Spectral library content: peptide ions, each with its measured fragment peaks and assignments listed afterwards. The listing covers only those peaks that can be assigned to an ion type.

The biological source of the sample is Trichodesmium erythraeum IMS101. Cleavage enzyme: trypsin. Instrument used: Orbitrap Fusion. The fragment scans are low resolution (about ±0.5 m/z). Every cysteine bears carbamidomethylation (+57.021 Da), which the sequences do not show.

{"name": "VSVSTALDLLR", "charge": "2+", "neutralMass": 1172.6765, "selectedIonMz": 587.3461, "Mz": [159.1, 169.1, 175.1, 187.1, 268.1, 270.1, 288.2, 355.2, 373.1, 392.2, 401.2, 402.3, 516.3, 629.3, 700.4, 701.4, 801.5, 802.4, 870.5, 888.5, 889.5, 987.5, 988.5, 1056.5, 1074.5, 1075.5], "abundance": [233, 46, 106, 179, 109, 33, 30, 31, 29, 41, 277, 43, 156, 256, 274, 144, 435, 173, 76, 1000, 392, 248, 127, 30, 218, 124], "annotation": ["a2", "b2-H2O", "y1", "b2", "b3-H2O", "y2-H2O", "y2", "b4-H2O", "b4", "y7-H2O 2+", "y3", "y3 M+1", "y4", "y5", "y6", "y6 M+1", "y7", "y7 M+1", "y8-H2O", "y8", "y8 M+1", "y9", "y9 M+1", "y10-H2O", "y10", "y10 M+1"]}
Confidence: firm

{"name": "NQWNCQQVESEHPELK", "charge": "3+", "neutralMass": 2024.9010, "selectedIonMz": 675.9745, "Mz": [147.2, 159.1, 226.0, 243.1, 260.2, 429.2, 486.2, 487.3, 605.3, 606.3, 623.3, 693.2, 839.3, 892.3, 968.4, 969.5, 1067.4, 1068.4, 1195.6], "abundance": [148, 320, 270, 484, 280, 285, 1000, 257, 136, 164, 185, 208, 434, 136, 582, 349, 489, 245, 143], "annotation": ["y1", "Imm-W", "b2-NH3", "b2", "y2", "b3", "y4", "y4 M+1", "y5-H2O", "y5-NH3", "y5", "b11-H2O 2+", "y7", "y14 2+", "y8", "y8 M+1", "y9", "y9 M+1", "y10"]}
Confidence: firm

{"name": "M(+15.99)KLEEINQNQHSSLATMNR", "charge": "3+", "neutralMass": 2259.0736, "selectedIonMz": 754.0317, "Mz": [572.5, 592.3, 694.1, 705.3, 792.4, 872.3, 879.4, 936.9, 1016.5], "abundance": [308, 329, 1000, 355, 401, 342, 649, 330, 494], "annotation": ["y10 2+", "y5", "y12 2+", "y6", "y7", "y15 2+", "y8", "y16 2+", "y9"]}
Confidence: firm